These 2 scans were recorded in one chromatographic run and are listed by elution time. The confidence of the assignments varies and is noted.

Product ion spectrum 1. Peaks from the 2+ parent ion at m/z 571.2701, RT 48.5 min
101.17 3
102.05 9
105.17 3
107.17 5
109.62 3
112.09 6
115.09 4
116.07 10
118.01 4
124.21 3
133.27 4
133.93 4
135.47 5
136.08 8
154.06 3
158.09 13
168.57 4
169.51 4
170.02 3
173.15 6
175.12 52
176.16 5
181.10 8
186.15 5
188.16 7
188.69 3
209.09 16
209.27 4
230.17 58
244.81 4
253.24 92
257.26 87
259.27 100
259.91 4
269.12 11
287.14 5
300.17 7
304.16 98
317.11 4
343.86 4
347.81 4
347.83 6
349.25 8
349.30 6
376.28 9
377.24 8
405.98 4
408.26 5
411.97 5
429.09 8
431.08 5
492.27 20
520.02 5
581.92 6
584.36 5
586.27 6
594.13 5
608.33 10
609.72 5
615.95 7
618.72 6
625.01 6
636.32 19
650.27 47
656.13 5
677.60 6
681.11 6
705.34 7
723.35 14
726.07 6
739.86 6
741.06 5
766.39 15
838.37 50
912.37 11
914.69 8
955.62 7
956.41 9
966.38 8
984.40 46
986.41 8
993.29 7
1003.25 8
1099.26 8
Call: [TMT6plex]-FDGSSDER
Reliability: likely
Fragment assignments: E immonium at 102.05; R-NH3 immonium at 112.09; y1-NH3 at 158.09; y1 at 175.12; cleaved tag at 230.17; y2-NH3 at 287.14; y2 at 304.16; a1 at 349.25; b1 at 377.24; b2 at 492.27; a4 at 608.33; b4 at 636.32; y6 at 650.27; b5-H2O at 705.34; b5 at 723.35; b6 at 838.37

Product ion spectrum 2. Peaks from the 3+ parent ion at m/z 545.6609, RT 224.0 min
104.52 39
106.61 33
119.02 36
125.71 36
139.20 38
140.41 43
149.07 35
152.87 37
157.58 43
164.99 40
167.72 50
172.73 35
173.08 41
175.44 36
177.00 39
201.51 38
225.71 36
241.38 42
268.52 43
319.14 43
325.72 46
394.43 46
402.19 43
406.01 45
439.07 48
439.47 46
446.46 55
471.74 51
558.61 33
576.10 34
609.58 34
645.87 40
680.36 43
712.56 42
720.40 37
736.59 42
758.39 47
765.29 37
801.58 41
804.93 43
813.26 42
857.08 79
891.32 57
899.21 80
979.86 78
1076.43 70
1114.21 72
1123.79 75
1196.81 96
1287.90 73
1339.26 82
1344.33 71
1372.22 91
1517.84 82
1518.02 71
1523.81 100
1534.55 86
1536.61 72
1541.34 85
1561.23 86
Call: no peptide assigned

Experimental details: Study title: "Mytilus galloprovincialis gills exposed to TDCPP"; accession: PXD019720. Sample source (organism): Mytilus galloprovincialis. The sample: run type: fraction series; material: gills; mixed conditions: control, solvent control (acetone) and TDCPP 10 µg/L at 7 and 28 days; extract: high pH reversed-phase peptide fraction; fraction: fraction 1. Cleavage enzyme: trypsin. Recorded on LTQ Orbitrap Elite.